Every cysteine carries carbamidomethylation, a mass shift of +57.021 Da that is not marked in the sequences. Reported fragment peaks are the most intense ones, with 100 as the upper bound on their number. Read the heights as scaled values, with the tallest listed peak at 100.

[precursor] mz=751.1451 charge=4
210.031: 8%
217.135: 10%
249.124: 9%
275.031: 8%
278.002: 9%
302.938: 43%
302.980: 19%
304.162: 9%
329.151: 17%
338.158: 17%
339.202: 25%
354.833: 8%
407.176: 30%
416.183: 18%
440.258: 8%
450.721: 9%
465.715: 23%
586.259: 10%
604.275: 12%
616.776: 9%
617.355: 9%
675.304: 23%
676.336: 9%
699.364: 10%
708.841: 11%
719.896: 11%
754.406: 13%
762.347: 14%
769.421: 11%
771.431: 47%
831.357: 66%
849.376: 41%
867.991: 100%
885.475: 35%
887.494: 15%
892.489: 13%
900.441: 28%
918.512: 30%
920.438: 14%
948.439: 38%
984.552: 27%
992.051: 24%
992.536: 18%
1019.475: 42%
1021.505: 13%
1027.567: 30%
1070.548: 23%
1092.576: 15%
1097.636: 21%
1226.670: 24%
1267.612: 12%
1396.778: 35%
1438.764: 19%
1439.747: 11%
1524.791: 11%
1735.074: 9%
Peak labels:
- y7, 771.431
- y8, 885.475
- y9, 984.552
- y10, 1097.636
- y11, 1226.670
- y13, 1396.778
- y16++, 867.991
- y17++, 918.512
- y18++, 992.051
- y19++, 1027.567
- b6, 604.275
- b7, 675.304
- b7++, 338.158
- b8, 762.347
- b9, 849.376
- b10, 948.439
- b11, 1019.475
- b13, 1267.612
- y7-NH3, 754.406
- b6-H2O, 586.259
- b7-H2O++, 329.151
- b9-H2O, 831.357
- b9-H2O++, 416.183
- b10-H2O++, 465.715
- a10, 920.438
- internal FT, 249.124
- internal PLQ, 339.202
Sequence: DRSSGTASSVAFTPLQGLEIVNPQAAEKK - 99%
Modified residues: none
Elemental formula: C129H213N37O45
Calculated monoisotopic mass: 3000.5516 Da
Explained intensity: 65%
Bonds covered: 14 of 28
Protein match: U4/U6 small nuclear ribonucleoprotein Prp31 (PRPF31, Q8WWY3)
Taxon: Homo sapiens
Precursor neutral mass: 3000.551 Da

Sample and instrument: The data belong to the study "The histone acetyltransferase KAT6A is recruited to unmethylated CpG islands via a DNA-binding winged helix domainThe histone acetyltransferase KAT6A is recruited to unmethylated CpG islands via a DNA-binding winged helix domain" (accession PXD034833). The sample was sourced from Homo sapiens. Sample details: strain: HEK293; material: cells; extract: FLAG immunoprecipitation. Proteolysis: trypsin. Instrument: Q Exactive HF (fragmentation by HCD).